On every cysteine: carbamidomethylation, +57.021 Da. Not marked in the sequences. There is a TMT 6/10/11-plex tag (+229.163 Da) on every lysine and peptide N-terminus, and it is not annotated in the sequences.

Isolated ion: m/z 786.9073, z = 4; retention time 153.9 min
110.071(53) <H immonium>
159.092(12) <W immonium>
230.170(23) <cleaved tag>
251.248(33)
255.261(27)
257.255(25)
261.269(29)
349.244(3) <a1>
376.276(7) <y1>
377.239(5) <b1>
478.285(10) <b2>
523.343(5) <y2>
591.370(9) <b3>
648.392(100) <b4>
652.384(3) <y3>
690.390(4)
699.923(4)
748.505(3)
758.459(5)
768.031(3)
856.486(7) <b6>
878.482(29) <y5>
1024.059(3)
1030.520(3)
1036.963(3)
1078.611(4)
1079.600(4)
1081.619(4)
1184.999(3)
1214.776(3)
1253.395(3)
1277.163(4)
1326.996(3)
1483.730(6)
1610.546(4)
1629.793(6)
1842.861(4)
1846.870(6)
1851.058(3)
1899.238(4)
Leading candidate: FTIGHAWTTDFGCADKPEEFK
Confidence: highly likely, 90%
Modified residues: only the fixed ones; Molecular formula: C136[13C]12H217N30[15N]3O40S; Calculated monoisotopic mass: 3143.5995 Da; Mass error: +0.2 ppm; Matched intensity: 56%; Cleavages seen: 9 of 20; Neutral mass: 3143.600 Da

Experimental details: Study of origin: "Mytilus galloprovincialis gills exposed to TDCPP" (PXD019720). The biological source of the sample is Mytilus galloprovincialis. Recorded for this sample: run type: fraction series; material: gills; mixed conditions: control, solvent control (acetone) and TDCPP 10 µg/L at 7 and 28 days; extract: high pH reversed-phase peptide fraction; fraction: fraction 6. For digestion, trypsin was used. Which instrument? LTQ Orbitrap Elite.